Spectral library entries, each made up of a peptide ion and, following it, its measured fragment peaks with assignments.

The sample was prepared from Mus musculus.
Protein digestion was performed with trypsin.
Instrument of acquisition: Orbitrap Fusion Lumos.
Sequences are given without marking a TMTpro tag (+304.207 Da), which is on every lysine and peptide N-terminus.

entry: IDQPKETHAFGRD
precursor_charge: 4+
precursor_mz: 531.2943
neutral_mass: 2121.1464
ions:
- [110.071, 37, "imm(H)"]
- [167.092, 2]
- [175.119, 4]
- [181.108, 3, "int HA-CO"]
- [191.117, 3]
- [194.647, 3]
- [195.087, 3]
- [197.103, 3]
- [209.103, 9, "int HA"]
- [211.119, 4, "int TH-CO"]
- [229.167, 2]
- [230.170, 10]
- [232.140, 2]
- [232.176, 3]
- [239.113, 9, "int TH"]
- [244.092, 6, "int DQ"]
- [267.166, 4]
- [273.119, 5, "y2-NH3"]
- [294.155, 3]
- [305.214, 34, "intact tag"]
- [330.141, 5, "y3-NH3"]
- [344.171, 3]
- [347.167, 11, "y3"]
- [371.725, 3]
- [379.208, 6]
- [388.287, 34]
- [390.302, 6, "a1"]
- [405.314, 3]
- [418.298, 35, "b1"]
- [432.234, 4, "int AFGR"]
- [435.324, 3]
- [450.245, 11]
- [461.304, 17]
- [477.208, 3, "y4-NH3"]
- [486.599, 2]
- [494.235, 50, "y4"]
- [502.366, 9]
- [524.612, 5]
- [533.324, 99, "b2"]
- [548.246, 3, "y5-NH3"]
- [550.350, 29]
- [562.351, 3, "int KE"]
- [565.271, 100, "y5"]
- [569.294, 6]
- [575.255, 2]
- [587.304, 6]
- [590.345, 3]
- [612.339, 3]
- [631.408, 3]
- [633.388, 8, "a3"]
- [644.354, 5, "b3-NH3"]
- [654.341, 5]
- [659.404, 17, "int PKE"]
- [661.383, 69, "b3"]
- [664.874, 3]
- [685.307, 5, "y6-NH3"]
- [688.349, 3]
- [702.330, 80, "y6"]
- [742.441, 5]
- [775.462, 9]
- [803.377, 46, "y7"]
- [817.394, 4]
- [901.542, 6]
- [904.554, 5]
- [914.408, 8, "y8-H2O"]
- [932.418, 20, "y8"]
- [1052.575, 2]
- [1162.738, 5, "a5"]
- [1173.710, 5, "b5-NH3"]
- [1190.737, 22, "b5"]
- [1291.782, 8, "a6"]
- [1301.636, 4]
- [1319.780, 34, "b6"]
- [1346.748, 4]
- [1364.721, 5, "y9"]
- [1376.809, 6]
- [1392.829, 3, "a7"]
- [1402.814, 12, "b7-H2O"]
- [1411.682, 3]
- [1420.826, 18, "b7"]
- [1434.841, 4]
- [1443.769, 4, "y10-H2O"]
- [1461.773, 27, "y10"]
- [1529.887, 3, "a8"]
- [1548.721, 2]
- [1554.800, 3]
- [1557.883, 3, "b8"]
- [1572.813, 20, "y11-NH3"]
- [1589.832, 4, "y11"]
- [1592.018, 47]
- [1593.974, 14]
- [1704.859, 10, "y12"]
- [1818.948, 4]
- [1846.979, 3]
- [1853.006, 4]
- [1944.005, 3]
- [1962.015, 11]
- [2007.124, 4]
- [2105.140, 9]
- [2118.424, 10]
How sure: very high, 99%

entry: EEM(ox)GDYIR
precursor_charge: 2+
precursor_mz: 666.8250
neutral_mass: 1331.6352
ions:
- [110.071, 2]
- [112.087, 1, "imm(R-NH3)"]
- [121.617, 1]
- [136.076, 8, "imm(Y)"]
- [141.445, 1]
- [152.225, 1]
- [155.174, 1]
- [156.113, 2]
- [175.032, 1]
- [175.119, 25, "y1"]
- [178.308, 2]
- [179.170, 2]
- [203.615, 2]
- [213.457, 2]
- [230.170, 14]
- [233.180, 6]
- [271.175, 4, "y2-NH3"]
- [281.178, 2]
- [288.203, 3, "y2"]
- [294.690, 2]
- [305.214, 13, "intact tag"]
- [321.209, 92]
- [333.209, 7]
- [348.257, 3]
- [376.252, 6]
- [388.288, 3]
- [406.262, 3, "a1"]
- [409.695, 2]
- [419.302, 2]
- [434.257, 7, "b1"]
- [441.264, 2]
- [447.288, 3]
- [451.267, 37, "y3"]
- [451.320, 8]
- [477.300, 3]
- [490.295, 4]
- [516.310, 2]
- [522.362, 2]
- [534.319, 2]
- [535.305, 7, "a2"]
- [555.795, 4]
- [563.301, 7, "b2"]
- [580.367, 2]
- [591.336, 3]
- [598.814, 4]
- [598.866, 2]
- [599.581, 2]
- [612.366, 5]
- [617.335, 2]
- [623.316, 5, "y5"]
- [625.819, 2]
- [644.365, 3]
- [649.377, 16]
- [692.389, 2]
- [706.353, 7, "y6-CH4SO"]
- [720.386, 5]
- [754.368, 2]
- [764.373, 2]
- [775.500, 15]
- [791.423, 2]
- [818.385, 23, "b5-CH4SO"]
- [835.398, 5, "y7-CH4SO"]
- [855.482, 2]
- [882.383, 9, "b5"]
- [899.395, 3, "y7"]
- [907.471, 3]
- [921.554, 3]
- [928.454, 2]
- [953.447, 2]
- [981.449, 9, "b6-CH4SO"]
- [1028.497, 2]
- [1036.478, 2]
- [1039.484, 5]
- [1045.448, 4, "b6"]
- [1063.594, 2]
- [1068.607, 3]
- [1090.486, 5]
- [1092.649, 2]
- [1094.512, 5]
- [1107.509, 15]
- [1107.644, 3]
- [1108.509, 31]
- [1132.592, 2]
- [1137.496, 3]
- [1141.521, 3]
- [1143.528, 2]
- [1172.493, 3]
- [1172.623, 3]
- [1175.508, 3]
- [1176.642, 3]
- [1178.501, 3]
- [1182.608, 13]
- [1267.781, 2]
- [1268.647, 100]
- [1314.808, 3]
- [1317.618, 2]
How sure: very high, 99%